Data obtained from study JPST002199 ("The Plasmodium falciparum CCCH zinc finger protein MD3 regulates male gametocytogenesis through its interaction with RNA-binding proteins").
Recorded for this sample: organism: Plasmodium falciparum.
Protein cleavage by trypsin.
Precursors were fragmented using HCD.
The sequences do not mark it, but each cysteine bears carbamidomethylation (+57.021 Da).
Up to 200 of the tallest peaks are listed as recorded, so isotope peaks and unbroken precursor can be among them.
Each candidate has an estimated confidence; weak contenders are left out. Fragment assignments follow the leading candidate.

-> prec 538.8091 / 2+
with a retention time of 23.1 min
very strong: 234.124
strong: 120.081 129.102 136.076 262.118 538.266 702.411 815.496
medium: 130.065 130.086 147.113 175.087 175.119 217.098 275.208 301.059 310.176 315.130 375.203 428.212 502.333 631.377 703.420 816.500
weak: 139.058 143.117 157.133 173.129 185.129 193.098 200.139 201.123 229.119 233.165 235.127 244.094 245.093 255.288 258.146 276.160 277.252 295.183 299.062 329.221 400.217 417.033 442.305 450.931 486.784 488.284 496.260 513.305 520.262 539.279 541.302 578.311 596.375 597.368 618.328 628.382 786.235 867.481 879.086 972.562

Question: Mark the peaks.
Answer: y1+ = 147.113, y2+ = 275.208, y4+ = 502.333, y5+ = 631.377, y6+ = 702.411, y7+ = 815.496, b2+ = 262.118, b3+ = 375.203, y1-H2O+ = 129.102, y1-NH3+ = 130.086, b2-NH3+ = 245.093, a2+ = 234.124, LA-CO internal = 157.133, LA internal = 185.129, EN internal = 244.094, AEN internal = 315.130, LAEN internal = 428.212, Imm-F = 120.081, a2+ M+1 = 235.127, y6+ M+1 = 703.420, y7+ M+1 = 816.500

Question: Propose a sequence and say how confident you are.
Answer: NFLAENIKK [99%]

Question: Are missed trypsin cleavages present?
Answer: Number missed: 1, directly after K8.

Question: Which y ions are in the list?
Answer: y1, y2, y4, y5, y6 and y7.

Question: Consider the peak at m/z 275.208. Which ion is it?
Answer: m/z 275.208, ion y2+, the last 2 residues (KK), charge 1+.